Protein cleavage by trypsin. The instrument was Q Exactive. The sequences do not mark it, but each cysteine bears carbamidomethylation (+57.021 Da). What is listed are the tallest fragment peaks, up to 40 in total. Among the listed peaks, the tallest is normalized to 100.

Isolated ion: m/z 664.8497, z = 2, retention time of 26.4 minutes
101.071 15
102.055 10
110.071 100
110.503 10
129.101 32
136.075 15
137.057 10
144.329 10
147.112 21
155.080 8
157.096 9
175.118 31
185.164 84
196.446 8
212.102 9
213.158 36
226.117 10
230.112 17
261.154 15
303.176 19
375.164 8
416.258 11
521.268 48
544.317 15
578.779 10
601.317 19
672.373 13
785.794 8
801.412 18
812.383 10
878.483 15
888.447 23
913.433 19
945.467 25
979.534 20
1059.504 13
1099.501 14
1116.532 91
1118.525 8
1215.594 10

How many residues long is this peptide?
12 residues long.

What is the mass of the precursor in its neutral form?
Take the m/z, subtract 1.00728, multiply what remains by 2, and you get 1327.685 Da.

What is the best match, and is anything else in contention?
{"IVGNGSEQQLQR": "99%"}

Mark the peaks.
y10 (1116.532); a2 (185.164); b2 (213.158); internal VG-28 (129.101); y1 (175.118); y8 (945.467); y7 (888.447); b9 (913.433); y2 (303.176); y6 (801.412); Q immonium (101.071); y4 (544.317); y10-17 (1099.501); y9 (1059.504); y5 (672.373); y3 (416.258); y11 (1215.594); E immonium (102.055); internal VG (157.096)

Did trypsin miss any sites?
No missed sites.

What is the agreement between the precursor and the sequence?
Expected m/z 664.8495; deviation +0.3 ppm.